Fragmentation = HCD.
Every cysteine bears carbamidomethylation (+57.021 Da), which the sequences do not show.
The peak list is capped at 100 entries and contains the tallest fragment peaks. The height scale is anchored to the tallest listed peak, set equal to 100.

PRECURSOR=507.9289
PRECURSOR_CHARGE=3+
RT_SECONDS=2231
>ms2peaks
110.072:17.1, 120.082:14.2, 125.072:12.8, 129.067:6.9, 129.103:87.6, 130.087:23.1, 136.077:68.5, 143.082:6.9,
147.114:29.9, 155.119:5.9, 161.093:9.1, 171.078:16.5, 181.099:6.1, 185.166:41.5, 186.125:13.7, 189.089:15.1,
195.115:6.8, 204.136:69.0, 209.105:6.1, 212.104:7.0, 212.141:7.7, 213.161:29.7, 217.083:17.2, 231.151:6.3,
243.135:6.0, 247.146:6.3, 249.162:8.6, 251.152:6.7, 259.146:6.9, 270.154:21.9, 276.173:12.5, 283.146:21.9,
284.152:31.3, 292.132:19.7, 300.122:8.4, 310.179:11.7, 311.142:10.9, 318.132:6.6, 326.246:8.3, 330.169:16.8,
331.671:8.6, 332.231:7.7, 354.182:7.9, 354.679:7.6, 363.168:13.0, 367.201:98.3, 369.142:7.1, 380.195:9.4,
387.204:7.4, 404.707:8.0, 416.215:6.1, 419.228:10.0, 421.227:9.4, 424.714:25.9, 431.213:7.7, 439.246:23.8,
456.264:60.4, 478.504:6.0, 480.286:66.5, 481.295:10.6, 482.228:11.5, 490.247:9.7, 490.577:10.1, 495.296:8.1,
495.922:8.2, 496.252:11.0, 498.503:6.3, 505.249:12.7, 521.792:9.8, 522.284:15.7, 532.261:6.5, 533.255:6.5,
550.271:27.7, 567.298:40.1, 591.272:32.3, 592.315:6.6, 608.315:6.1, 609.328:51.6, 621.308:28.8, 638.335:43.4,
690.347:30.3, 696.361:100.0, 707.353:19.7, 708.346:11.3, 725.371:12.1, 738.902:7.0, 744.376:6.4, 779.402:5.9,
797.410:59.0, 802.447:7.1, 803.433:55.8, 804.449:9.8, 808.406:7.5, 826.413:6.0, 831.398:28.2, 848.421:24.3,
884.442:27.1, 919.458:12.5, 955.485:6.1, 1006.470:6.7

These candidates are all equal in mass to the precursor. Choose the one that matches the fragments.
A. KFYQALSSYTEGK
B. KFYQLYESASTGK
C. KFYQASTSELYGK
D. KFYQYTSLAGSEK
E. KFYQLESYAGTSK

Result: C, KFYQASTSELYGK. Matched ions (b and y): 8 for A, 6 for B, 15 for C, 6 for D and 5 for E.

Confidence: confident, 99%
Ion assignments: y6 = 696.361, y3 = 367.201, y1-H2O = 129.103, y2 = 204.136, immonium Y = 136.077, y4 = 480.286, y7 = 797.410, y5 = 609.328, b5 = 638.335, b4 = 567.298, b4(2+) = 284.152, y1 = 147.114, b5-NH3 = 621.308, b4-NH3 = 550.271, y8 = 884.442, y1-NH3 = 130.087, int(FY-CO) = 283.146, b6-H2O = 707.353, int(YQ) = 292.132, int(SE) = 217.083, int(SEL) = 330.169, int(ST-H2O) = 171.078, int(ST) = 189.089, immonium F = 120.082, y2-H2O = 186.125, int(YQA) = 363.168, b2 = 276.173, b6 = 725.371, b6-NH3 = 708.346, int(FY) = 311.142, b3-H2O = 421.227, int(ST-CO) = 161.093, int(TSE-H2O) = 300.122, b7-H2O(2+) = 404.707, b6-H2O(2+) = 354.182, b7-H2O = 808.406, b2-NH3 = 259.146, int(TSE) = 318.132, y9 = 955.485, int(EL) = 243.135, b7 = 826.413, y7-H2O = 779.402